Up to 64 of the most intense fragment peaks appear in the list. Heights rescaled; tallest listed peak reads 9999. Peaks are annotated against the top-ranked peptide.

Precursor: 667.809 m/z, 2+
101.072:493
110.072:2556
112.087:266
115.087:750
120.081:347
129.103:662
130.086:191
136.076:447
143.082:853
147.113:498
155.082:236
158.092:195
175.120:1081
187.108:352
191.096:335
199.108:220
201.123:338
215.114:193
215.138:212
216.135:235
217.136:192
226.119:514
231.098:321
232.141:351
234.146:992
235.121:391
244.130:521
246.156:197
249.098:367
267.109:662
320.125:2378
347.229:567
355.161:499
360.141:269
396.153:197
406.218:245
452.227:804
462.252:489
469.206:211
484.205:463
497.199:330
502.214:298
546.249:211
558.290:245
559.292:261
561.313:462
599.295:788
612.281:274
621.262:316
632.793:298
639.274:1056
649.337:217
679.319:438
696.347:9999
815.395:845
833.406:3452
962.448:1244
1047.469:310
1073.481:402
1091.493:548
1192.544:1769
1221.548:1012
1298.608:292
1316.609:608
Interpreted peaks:
| m/z | ion |
|---|---|
| 696.35 | y6 |
| 833.41 | y7 |
| 110.07 | imm H |
| 1192.54 | y10 |
| 962.45 | y8 |
| 175.12 | y1 |
| 639.27 | b6 |
| 143.08 | b2 |
| 452.23 | y4 |
| 599.30 | y5 |
| 115.09 | a2 |
| 267.11 | internal EH |
| 1091.49 | y9 |
| 244.13 | b3 |
| 226.12 | b3-H2O |
| 355.16 | b4-H2O |
| 484.21 | b5-H2O |
| 136.08 | imm Y |
| 679.32 | y6-NH3 |
| 1073.48 | y9-H2O |
| 235.12 | internal HP |
| 249.10 | internal EH-H2O |
| 232.14 | y2 |
| 120.08 | imm F |
| 497.20 | internal TEEH |
| 231.10 | internal TE |
| 621.26 | b6-H2O |
| 502.21 | b5 |
| 360.14 | internal TEE |
| 112.09 | imm R-NH3 |
| 216.14 | a3 |
| 546.25 | y9(2+) |
| 396.15 | internal EEH |
| 158.09 | y1-NH3 |
| 215.11 | y2-NH3 |
Possible identities:
* AATEEHPFGYGR [very strong, 99%]
Modifications: none
Calculated mass: 1333.6051 Da
Explained intensity: 71%
Bonds covered: 9 of 11
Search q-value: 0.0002
Protein: Ferrous iron efflux protein F (SRIMR7_25110, A0ABY3Z586)
Location: 63-74
Organism: Streptomyces rimosus
Measured neutral mass: 1333.603 Da
Residues the ladder does not order: G9-Y10

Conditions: The specimen is from Streptomyces rimosus subsp. rimosus. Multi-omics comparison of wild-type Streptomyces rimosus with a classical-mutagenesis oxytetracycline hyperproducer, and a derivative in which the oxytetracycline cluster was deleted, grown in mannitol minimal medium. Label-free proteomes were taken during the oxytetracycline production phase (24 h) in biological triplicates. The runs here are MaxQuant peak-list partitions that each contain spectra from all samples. Experimental condition: material: cells. The peptides come from proteins digested with trypsin. The experiment used Q Exactive HF as its mass spectrometer. Where isotope peaks gave a fragment's charge, it was converted to its singly charged m/z.